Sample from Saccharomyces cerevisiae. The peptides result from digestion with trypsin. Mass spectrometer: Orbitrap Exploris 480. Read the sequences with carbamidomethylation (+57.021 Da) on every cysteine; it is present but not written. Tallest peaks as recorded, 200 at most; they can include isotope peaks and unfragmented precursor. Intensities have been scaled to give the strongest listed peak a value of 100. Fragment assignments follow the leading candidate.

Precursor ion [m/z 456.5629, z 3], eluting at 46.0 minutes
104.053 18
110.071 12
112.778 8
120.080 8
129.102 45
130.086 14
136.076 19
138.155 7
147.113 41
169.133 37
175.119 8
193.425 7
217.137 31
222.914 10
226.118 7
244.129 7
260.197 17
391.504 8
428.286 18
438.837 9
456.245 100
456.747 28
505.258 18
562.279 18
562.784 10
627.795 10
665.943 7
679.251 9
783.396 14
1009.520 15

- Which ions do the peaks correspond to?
  147.113 (y(1) +K) | 260.197 (y(2) +L) | 428.286 (y(4) +PA) | 1009.520 (y(10)) | 505.258 (y(10)++) | 562.279 (y(11)++ +N) | 627.795 (y(12)++ +M) | 129.102 (y(1)-H2O) | 130.086 (y(1)-NH3) | 217.137 (a(2)) | 226.118 (int QP) | 104.053 (immonium M) | 110.071 (immonium H) | 562.784 (y(11)++ iso1)

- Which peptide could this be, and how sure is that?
  - IMNGSGDHQPALK | confident, 99%

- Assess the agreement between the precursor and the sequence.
  The computed m/z is 456.5627; the error is therefore +0.4 ppm.

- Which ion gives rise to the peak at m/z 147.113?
  It is y(1) at m/z 147.113: the last residue (K), charge 1+.

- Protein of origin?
  Mitochondrial dicarboxylate transporter (DIC1, Q06143), residues 235 to 247.

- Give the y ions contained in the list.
  y1, y2, y4, y10, y11 and y12.